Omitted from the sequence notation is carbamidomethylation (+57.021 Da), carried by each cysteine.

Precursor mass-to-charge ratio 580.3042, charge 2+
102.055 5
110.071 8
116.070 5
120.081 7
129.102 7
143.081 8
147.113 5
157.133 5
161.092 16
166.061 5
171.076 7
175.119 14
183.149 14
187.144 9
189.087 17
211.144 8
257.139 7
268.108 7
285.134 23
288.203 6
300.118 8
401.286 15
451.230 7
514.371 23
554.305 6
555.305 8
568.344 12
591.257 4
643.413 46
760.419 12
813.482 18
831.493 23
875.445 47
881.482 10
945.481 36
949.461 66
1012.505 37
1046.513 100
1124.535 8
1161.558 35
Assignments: 147.11 (y1+), 949.46 (y8+), 1046.51 (y9+), 211.14 (b2+), 129.10 (y1-H2O+), 183.15 (a2+), 102.06 (imm E), 120.08 (imm F)
Match: IPPEEFVNSK (90%)
Elemental formula: C53H82N12O17
Theoretical neutral mass: 1158.5921 Da
Precursor error: +1.5 ppm
Backbone bonds with an ion: 3 of 9
Precursor neutral mass: 1158.594 Da

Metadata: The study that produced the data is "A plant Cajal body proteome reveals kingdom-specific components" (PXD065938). The sample is from Nicotiana benthamiana. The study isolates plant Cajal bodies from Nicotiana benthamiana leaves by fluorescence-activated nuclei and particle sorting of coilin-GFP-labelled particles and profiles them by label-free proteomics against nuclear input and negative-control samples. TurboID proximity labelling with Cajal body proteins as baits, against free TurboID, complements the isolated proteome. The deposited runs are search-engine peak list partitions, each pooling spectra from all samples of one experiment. Recorded for this sample: material: leaf nuclear fractions and isolated Cajal bodies; extract: fluorescence-activated sorted nuclei and particles, crosslink reversed; method: label-free, Orbitrap Exploris 480, top20 HCD; pooled peak list. Protein digestion was performed with trypsin. Where isotope peaks gave a fragment's charge, it was converted to its singly charged m/z.